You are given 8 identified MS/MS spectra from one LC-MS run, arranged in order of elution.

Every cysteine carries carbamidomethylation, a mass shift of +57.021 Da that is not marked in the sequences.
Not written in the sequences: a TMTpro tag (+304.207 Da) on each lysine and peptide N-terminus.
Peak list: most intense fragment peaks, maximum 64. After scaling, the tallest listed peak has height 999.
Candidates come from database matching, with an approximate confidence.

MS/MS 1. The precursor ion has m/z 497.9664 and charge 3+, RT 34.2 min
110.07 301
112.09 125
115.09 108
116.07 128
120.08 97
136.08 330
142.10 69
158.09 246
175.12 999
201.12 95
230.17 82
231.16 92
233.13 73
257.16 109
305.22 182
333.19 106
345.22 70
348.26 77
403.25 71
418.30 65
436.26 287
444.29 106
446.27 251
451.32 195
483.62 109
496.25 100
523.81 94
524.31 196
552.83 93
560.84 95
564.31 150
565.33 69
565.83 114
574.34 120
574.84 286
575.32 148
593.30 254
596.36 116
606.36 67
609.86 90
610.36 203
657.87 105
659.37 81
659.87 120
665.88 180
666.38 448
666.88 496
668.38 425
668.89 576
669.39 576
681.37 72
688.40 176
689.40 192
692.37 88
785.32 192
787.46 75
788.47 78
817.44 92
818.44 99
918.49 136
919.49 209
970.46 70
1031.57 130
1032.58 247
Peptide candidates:
1. RLTELETAVR 99%
Fragment ions: 112.09 -> Imm-R-NH3, 158.09 -> y1-NH3+, 175.12 -> y1+, 231.16 -> b1++, 257.16 -> y2-NH3+, 305.22 -> whole tag, 345.22 -> y3+, 446.27 -> y4+, 523.81 -> b6++, 565.33 -> b7-H2O++, 574.34 -> b7++, 575.32 -> y5+, 609.86 -> b8++, 688.40 -> y6+, 787.46 -> b4-NH3+, 817.44 -> y7+, 918.49 -> y8+, 1031.57 -> y9+

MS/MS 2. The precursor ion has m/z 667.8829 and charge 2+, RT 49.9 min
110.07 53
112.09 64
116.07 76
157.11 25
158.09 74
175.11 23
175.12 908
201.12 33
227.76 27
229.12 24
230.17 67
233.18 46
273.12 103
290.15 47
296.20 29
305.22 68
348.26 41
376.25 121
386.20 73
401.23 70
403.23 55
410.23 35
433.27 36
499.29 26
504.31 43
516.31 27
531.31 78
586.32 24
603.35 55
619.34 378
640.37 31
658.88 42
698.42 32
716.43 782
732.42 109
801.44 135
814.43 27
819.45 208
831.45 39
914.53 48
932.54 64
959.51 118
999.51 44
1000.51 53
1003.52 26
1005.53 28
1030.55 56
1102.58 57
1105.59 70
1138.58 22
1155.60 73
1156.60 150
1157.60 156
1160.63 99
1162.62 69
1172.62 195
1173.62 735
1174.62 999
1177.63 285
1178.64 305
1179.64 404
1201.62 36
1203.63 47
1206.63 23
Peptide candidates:
1. AGADLSLLDR 99%
Fragment ions: 112.09 -> Imm-R-NH3, 157.11 -> y1-H2O+, 158.09 -> y1-NH3+, 175.12 -> y1+, 201.12 -> int LS, 229.12 -> int DL, 273.12 -> y2-NH3+, 290.15 -> y2+, 305.22 -> whole tag, 348.26 -> a1+, 376.25 -> b1+, 386.20 -> y3-NH3+, 403.23 -> y3+, 433.27 -> b2+, 499.29 -> y4-NH3+, 504.31 -> b3+, 516.31 -> y4+, 586.32 -> y5-NH3+, 603.35 -> y5+, 619.34 -> b4+, 658.88 -> precursor-H2O++, 698.42 -> y6-H2O+, 716.43 -> y6+, 732.42 -> b5+, 801.44 -> b6-H2O+, 814.43 -> y7-NH3+, 819.45 -> b6+, 831.45 -> y7+, 914.53 -> b7-H2O+, 932.54 -> b7+, 959.51 -> y9+

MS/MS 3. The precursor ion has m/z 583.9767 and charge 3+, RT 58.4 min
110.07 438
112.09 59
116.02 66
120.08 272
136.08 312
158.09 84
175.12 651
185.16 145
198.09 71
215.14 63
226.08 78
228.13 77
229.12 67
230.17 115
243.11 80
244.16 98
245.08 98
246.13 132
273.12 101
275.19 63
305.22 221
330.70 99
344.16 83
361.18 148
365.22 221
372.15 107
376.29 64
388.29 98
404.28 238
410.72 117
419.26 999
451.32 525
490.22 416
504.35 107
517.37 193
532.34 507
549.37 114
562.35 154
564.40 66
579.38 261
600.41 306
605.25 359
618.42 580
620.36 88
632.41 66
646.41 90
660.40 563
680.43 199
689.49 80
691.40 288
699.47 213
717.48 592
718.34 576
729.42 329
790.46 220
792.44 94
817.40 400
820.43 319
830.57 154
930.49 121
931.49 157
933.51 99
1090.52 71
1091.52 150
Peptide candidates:
1. NLQCLVIDEADR 99%
Fragment ions: 112.09 -> Imm-R-NH3, 158.09 -> y1-NH3+, 175.12 -> y1+, 229.12 -> int ID, 245.08 -> int DE, 273.12 -> y2-NH3+, 305.22 -> whole tag, 344.16 -> y3-NH3+, 361.18 -> y3+, 419.26 -> b1+, 490.22 -> y4+, 504.35 -> a2+, 532.34 -> b2+, 605.25 -> y5+, 632.41 -> a3+, 660.40 -> b3+, 718.34 -> y6+, 792.44 -> a4+, 817.40 -> y7+, 820.43 -> b4+, 930.49 -> y8+, 933.51 -> b5+, 1090.52 -> y9+

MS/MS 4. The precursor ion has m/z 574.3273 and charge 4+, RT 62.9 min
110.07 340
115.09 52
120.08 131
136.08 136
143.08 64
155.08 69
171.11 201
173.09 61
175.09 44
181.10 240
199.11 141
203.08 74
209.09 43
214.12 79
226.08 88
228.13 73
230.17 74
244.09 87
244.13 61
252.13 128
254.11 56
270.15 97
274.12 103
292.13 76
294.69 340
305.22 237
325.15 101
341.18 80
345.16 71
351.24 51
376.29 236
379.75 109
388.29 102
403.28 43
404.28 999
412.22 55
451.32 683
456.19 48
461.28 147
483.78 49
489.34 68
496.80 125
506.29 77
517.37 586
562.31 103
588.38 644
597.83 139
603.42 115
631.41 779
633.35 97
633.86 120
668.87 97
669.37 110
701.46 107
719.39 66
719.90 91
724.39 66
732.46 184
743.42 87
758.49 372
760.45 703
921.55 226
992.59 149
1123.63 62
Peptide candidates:
1. VINEPTAAAMAYGLHK 99%
Fragment ions: 110.07 -> Imm-H, 115.09 -> int AA-CO, 136.08 -> Imm-Y, 143.08 -> int AA, 155.08 -> int TA-H2O, 171.11 -> int GL, 173.09 -> int TA, 175.09 -> int AM-CO, 181.10 -> int PT-H2O, 199.11 -> int PT, 203.08 -> int AM, 214.12 -> int AAA, 226.08 -> int NE-H2O, 228.13 -> int IN, 244.09 -> int NE, 244.13 -> int TAA, 252.13 -> int PTA-H2O, 270.15 -> int PTA, 274.12 -> int AAM, 292.13 -> int AYG, 294.69 -> y2++, 305.22 -> whole tag, 341.18 -> int PTAA, 345.16 -> int AAAM, 351.24 -> y3++, 376.29 -> a1+, 379.75 -> y4++, 404.28 -> b1+, 412.22 -> int PTAAA, 451.32 -> y1+, 461.28 -> y5++, 496.80 -> y6++, 517.37 -> b2+, 562.31 -> y7++, 588.38 -> y2+, 597.83 -> y8++, 603.42 -> a3+, 631.41 -> b3+, 633.35 -> y9++, 633.86 -> y9++ isotope, 668.87 -> y10++, 669.37 -> y10++ isotope, 701.46 -> y3+, 719.39 -> y11++, 719.90 -> y11++ isotope, 732.46 -> a4+, 743.42 -> b4-NH3+, 758.49 -> y4+, 760.45 -> b4+, 921.55 -> y5+, 992.59 -> y6+, 1123.63 -> y7+

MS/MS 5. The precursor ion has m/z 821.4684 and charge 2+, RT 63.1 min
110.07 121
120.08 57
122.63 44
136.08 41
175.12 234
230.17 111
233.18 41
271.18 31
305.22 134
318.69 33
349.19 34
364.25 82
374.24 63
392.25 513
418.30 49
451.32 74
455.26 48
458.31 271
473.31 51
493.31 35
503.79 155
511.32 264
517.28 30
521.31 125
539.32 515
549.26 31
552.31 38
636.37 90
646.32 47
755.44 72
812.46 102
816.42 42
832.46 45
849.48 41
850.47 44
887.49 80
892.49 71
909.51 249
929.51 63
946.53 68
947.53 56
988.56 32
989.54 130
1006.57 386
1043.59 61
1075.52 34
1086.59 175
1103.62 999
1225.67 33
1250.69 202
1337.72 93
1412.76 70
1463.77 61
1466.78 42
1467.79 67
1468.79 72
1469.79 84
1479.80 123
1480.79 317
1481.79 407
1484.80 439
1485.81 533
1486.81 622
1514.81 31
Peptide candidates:
1. SFPPPGPAEGLLR 99%
Fragment ions: 120.08 -> Imm-F, 175.12 -> y1+, 271.18 -> y2-NH3+, 305.22 -> whole tag, 349.19 -> int PPPG, 364.25 -> a1+, 392.25 -> b1+, 455.26 -> y9++, 458.31 -> y4+, 503.79 -> y10++, 511.32 -> a2+, 517.28 -> int PPPGPA, 521.31 -> b2-H2O+, 539.32 -> b2+, 549.26 -> int PPGPAE, 552.31 -> y11++, 636.37 -> b3+, 755.44 -> y7+, 812.46 -> y8+, 887.49 -> b6+, 892.49 -> y9-NH3+, 909.51 -> y9+, 988.56 -> y10-H2O+, 989.54 -> y10-NH3+, 1006.57 -> y10+, 1086.59 -> y11-NH3+, 1103.62 -> y11+, 1250.69 -> y12+

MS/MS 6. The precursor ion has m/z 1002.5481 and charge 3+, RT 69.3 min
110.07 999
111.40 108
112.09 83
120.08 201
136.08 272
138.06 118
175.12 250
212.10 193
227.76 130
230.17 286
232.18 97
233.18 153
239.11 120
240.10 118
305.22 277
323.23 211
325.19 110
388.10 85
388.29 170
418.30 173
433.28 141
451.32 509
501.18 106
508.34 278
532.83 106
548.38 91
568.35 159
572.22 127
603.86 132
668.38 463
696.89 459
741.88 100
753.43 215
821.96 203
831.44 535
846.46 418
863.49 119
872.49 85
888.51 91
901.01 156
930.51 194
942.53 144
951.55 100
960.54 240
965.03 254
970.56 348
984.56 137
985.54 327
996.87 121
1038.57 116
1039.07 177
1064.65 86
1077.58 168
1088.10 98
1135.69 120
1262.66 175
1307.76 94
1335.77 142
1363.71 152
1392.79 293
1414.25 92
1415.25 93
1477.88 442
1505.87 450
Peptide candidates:
1. RTELFIAAEGIHTGQFVYCGK 99%
Fragment ions: 110.07 -> Imm-H, 112.09 -> Imm-R-NH3, 120.08 -> Imm-F, 136.08 -> Imm-Y, 239.11 -> int HT, 305.22 -> whole tag, 451.32 -> y1+, 508.34 -> y2+, 532.83 -> b6++, 568.35 -> b7++, 603.86 -> b8++, 668.38 -> y3+, 696.89 -> b10++, 741.88 -> y10-H2O++, 753.43 -> b11++, 821.96 -> b12++, 831.44 -> y4+, 863.49 -> b13-H2O++, 872.49 -> b13++, 901.01 -> b14++, 930.51 -> y5+, 951.55 -> b5+, 965.03 -> b15++, 996.87 -> precursor-NH3+++, 1038.57 -> b16++, 1039.07 -> b16++ isotope, 1064.65 -> b6+, 1077.58 -> y6+, 1088.10 -> b17++, 1135.69 -> b7+, 1262.66 -> y8+, 1307.76 -> a9+, 1335.77 -> b9+, 1363.71 -> y9+, 1392.79 -> b10+, 1477.88 -> a11+, 1505.87 -> b11+

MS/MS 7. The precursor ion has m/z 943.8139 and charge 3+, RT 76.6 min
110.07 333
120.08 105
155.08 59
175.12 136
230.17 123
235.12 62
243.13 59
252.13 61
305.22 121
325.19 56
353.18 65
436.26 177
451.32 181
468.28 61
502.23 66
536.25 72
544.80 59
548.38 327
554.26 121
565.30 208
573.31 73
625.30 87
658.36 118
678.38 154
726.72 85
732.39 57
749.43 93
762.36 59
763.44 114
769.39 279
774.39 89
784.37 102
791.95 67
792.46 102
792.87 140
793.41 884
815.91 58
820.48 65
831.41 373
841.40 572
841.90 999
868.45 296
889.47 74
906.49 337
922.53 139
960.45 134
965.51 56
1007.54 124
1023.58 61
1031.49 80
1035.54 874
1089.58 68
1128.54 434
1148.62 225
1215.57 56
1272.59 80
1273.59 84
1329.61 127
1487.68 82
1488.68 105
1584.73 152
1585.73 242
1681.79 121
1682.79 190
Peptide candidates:
1. MELDLELPPGTGGSPAEGGGSGGGGGLR 90%
Fragment ions: 155.08 -> int PG, 175.12 -> y1+, 243.13 -> int EL, 252.13 -> int PPG, 305.22 -> whole tag, 353.18 -> int PPGT, 436.26 -> b1+, 565.30 -> b2+, 573.31 -> y7+, 678.38 -> b3+, 774.39 -> y10+, 792.87 -> y20++, 793.41 -> b4+, 831.41 -> y11+, 841.40 -> y21++, 841.90 -> y21++ isotope, 906.49 -> b5+, 960.45 -> y12+, 1007.54 -> a6+, 1031.49 -> y13+, 1035.54 -> b6+, 1128.54 -> y14+, 1148.62 -> b7+, 1215.57 -> y15+, 1272.59 -> y16+, 1273.59 -> y16+ isotope, 1329.61 -> y17+, 1487.68 -> y19+, 1488.68 -> y19+ isotope, 1584.73 -> y20+, 1585.73 -> y20+ isotope, 1681.79 -> y21+, 1682.79 -> y21+ isotope

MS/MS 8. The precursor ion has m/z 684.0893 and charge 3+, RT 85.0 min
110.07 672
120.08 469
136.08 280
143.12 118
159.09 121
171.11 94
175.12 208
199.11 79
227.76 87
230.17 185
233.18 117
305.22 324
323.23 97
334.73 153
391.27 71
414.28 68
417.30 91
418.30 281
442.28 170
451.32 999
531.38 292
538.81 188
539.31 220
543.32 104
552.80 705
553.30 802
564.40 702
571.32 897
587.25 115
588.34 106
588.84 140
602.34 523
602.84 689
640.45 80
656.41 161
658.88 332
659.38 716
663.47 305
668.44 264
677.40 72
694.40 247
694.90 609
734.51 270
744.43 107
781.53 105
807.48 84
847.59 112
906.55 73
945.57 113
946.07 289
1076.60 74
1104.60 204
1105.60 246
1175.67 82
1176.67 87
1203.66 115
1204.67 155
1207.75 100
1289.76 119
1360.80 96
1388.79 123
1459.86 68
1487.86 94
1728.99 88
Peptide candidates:
1. GRGELASEVLAVLK 90%
Fragment ions: 305.22 -> whole tag, 451.32 -> y1+, 552.80 -> b8++, 553.30 -> b8++ isotope, 564.40 -> y2+, 602.34 -> b9++, 602.84 -> b9++ isotope, 658.88 -> b10++, 663.47 -> y3+, 694.40 -> b11++, 734.51 -> y4+, 847.59 -> y5+, 1076.60 -> a8+, 1104.60 -> b8+, 1105.60 -> b8+ isotope, 1175.67 -> a9+, 1176.67 -> a9+ isotope, 1203.66 -> b9+, 1204.67 -> b9+ isotope

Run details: In terms of species, the sample is from Homo sapiens. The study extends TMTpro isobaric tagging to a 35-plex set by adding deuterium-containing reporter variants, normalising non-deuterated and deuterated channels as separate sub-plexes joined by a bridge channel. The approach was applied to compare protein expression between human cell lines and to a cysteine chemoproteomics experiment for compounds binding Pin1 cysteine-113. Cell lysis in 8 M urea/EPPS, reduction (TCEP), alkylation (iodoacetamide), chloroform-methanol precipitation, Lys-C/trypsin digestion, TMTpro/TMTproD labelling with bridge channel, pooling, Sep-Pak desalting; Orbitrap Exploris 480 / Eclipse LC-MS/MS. Sample details: material: cells. The protease used was trypsin. The fragments were produced by HCD.